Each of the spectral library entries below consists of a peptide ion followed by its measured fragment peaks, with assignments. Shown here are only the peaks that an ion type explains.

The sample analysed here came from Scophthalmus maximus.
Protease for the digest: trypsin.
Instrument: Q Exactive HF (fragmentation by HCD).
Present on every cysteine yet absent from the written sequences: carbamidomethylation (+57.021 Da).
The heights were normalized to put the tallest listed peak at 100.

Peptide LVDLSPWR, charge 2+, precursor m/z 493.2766
175.119 6 y1
185.165 64 a2
201.122 2 int LS
213.160 18 b2
215.103 1 int VD
229.118 1 int DL
316.152 1 int DLS
328.186 12 b3
415.216 1 int VDLS
441.223 5 y3-NH3
458.251 11 y3
528.261 2 y4-NH3
545.283 19 y4
658.366 22 y5
755.385 2 y6-H2O
773.394 100 y6
872.463 13 y7
How sure: very high, 99%

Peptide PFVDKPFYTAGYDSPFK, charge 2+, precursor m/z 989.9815
120.081 7 imm F
129.102 19 y1-H2O
217.133 15 a2
244.129 11 int DK
245.129 52 b2
344.196 18 b3
391.232 13 y3
459.226 33 b4
478.263 15 y4
587.317 30 b5
696.833 3 y12++
760.872 7 y13++
813.375 6 y7
867.914 11 y15++
884.410 6 y8
941.448 5 y16++
980.973 6 prec-H2O++
981.478 10 prec-NH3++
985.458 9 y9
994.500 7 b8
1148.526 5 y10
1295.590 4 y11
1296.591 4 y11 M+1
1374.636 5 y12-H2O
1392.648 100 y12
1501.697 8 b13
1635.751 10 y14
How sure: very high, 99%

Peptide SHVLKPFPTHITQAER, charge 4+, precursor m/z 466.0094
110.071 31 imm H
120.081 10 imm F
175.119 32 y1
185.164 19 int VL-CO
197.104 11 a2
197.127 7 int IT-H2O
213.160 8 int VL
215.140 11 int IT
217.134 19 int PF-CO
225.098 100 b2
230.114 11 int TQ
237.134 6 int HV
245.128 9 int PF
302.655 6 y5++
324.167 52 b3
375.197 21 y3
382.215 6 b10+++
405.239 9 b7++
427.726 23 y7++
432.894 12 y11+++
437.251 14 b4
444.246 10 y15++++
475.594 8 y12+++
478.251 11 y8++
503.257 29 y4
526.777 67 y9++
546.314 6 y14+++
546.645 10 y14+++ M+1
563.815 6 b10-H2O++
572.815 28 b10++
580.287 6 int PFPTH
600.314 21 y10++
604.304 84 y5
639.831 6 y11-H2O++
648.837 31 y11++
712.885 6 y12++
717.389 24 y6
854.447 10 y7
955.497 6 y8
1052.552 10 y9
How sure: very high, 99%